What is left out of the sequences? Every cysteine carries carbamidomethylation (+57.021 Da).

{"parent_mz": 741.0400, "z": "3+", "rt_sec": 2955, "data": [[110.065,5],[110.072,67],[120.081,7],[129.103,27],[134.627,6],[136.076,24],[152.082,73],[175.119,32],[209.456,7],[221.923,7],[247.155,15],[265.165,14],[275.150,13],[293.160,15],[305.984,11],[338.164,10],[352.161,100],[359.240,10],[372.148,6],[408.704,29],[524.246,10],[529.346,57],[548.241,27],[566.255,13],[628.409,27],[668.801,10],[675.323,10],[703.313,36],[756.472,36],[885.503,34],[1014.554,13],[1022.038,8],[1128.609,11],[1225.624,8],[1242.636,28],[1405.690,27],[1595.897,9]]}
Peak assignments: y1 +R 175.119, y3 +AI 359.240, y5 +GL 529.346, y6 +V 628.409, y7 +Q 756.472, y8 +E 885.503, y9 +E 1014.554, y10 +N 1128.609, y11 +N 1242.636, y12 +Y 1405.690, b2 +(ac)-HI 293.160, b5 +DSA 566.255, b6 +H 703.313, b6^2 352.161, b7^2 +L 408.704, b11^2 668.801, y11-17 1225.624, b2-18 275.150, b5-18 548.241, a1 152.082, a2 265.165, a6 675.323, imm H 110.072, imm Y 136.076
Putative IDs:
1) (ac)-HIDSAHLYNNEEQVGLAIR: 90%
PTMs: acetylation on the N-terminus
Theoretical neutral mass: 2220.0923 Da
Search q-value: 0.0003
Precursor neutral mass: 2220.098 Da

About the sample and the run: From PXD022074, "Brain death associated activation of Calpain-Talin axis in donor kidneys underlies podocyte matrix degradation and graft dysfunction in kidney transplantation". The sample is from Homo sapiens. The sample: run type: fraction series; material: kidney cortex biopsy, pooled; fraction: gel slice 16. Proteolysis was carried out with trypsin. The data come from Q Exactive HF.